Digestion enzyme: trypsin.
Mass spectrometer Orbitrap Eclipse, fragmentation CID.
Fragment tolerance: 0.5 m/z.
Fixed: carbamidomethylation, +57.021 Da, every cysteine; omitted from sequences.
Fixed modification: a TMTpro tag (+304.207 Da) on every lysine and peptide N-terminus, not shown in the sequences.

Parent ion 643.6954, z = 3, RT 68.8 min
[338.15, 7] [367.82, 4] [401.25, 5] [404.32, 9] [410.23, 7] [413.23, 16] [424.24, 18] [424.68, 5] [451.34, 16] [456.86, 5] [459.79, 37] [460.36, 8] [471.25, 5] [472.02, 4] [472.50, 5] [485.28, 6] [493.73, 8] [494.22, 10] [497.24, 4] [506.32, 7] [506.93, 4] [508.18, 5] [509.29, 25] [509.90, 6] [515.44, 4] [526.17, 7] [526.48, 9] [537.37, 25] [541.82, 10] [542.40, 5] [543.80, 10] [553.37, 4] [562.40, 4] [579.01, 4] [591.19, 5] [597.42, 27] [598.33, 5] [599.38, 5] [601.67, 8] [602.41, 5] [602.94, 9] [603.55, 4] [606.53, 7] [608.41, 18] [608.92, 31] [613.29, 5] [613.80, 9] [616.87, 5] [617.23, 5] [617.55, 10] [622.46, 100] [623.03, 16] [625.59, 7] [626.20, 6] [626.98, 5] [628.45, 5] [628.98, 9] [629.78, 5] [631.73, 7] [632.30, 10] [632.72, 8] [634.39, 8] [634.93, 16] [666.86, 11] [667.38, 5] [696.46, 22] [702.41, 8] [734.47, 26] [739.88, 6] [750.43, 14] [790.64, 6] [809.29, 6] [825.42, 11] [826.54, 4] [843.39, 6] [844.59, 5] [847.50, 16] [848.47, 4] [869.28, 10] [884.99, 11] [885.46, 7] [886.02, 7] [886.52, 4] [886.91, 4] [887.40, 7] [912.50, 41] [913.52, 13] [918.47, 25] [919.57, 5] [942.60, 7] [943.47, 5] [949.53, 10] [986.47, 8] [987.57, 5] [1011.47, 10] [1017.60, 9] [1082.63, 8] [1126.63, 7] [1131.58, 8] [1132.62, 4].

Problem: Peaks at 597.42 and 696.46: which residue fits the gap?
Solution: The difference is 99.04, which corresponds to valine (V), residue mass 99.07.

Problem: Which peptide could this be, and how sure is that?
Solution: VTGDGIAVSEVALTHR
Confidence: secure, 99%

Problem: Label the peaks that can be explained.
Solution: 413.23 (y3) | 597.42 (y5) | 696.46 (y6) | 825.42 (y7) | 912.50 (y8) | 1011.47 (y9) | 506.32 (y9^2) | 1082.63 (y10) | 541.82 (y10^2) | 404.32 (b1) | 562.40 (b3) | 734.47 (b5) | 847.50 (b6) | 918.47 (b7) | 459.79 (b7^2) | 1017.60 (b8) | 617.55 (b10^2) | 666.86 (b11^2) | 543.80 (b9-H2O^2) | 608.41 (b10-H2O^2) | 826.54 (y7 M+1) | 848.47 (b6 M+1) | 913.52 (y8 M+1) | 919.57 (b7 M+1)

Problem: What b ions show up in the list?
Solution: b1, b3, b5, b6, b7, b8, b10 and b11.

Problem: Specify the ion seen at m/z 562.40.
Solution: The peak at m/z 562.40 belongs to b3, i.e. the first 3 residues (VTG), charge 1+.